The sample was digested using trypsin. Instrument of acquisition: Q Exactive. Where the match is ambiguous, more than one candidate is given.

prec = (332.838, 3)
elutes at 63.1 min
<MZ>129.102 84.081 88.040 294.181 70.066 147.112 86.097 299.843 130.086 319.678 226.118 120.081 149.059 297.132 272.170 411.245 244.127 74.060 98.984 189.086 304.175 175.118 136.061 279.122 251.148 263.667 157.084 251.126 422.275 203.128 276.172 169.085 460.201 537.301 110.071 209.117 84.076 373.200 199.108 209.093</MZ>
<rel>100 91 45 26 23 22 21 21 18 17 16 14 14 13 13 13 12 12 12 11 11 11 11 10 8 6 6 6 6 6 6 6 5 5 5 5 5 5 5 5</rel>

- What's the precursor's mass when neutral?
  995.492 Da, from (m/z − 1.00728) × 3.

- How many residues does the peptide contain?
  It has 8 residues.

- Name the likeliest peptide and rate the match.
  1. DKDTDKFK	0.99

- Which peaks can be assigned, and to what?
  147.112 y1+ | 74.060 y1++ | 294.181 y2+ | 422.275 y3+ | 537.301 y4+ | 319.678 y5++ | 244.127 b2+ | 460.201 b4+ | 129.102 y1-H2O+ | 130.086 y1-NH3+ | 276.172 y2-H2O+ | 203.128 y3-NH3++ | 226.118 b2-H2O+ | 88.040 a1+ | 84.081 imm(K-NH3) | 120.081 imm(F)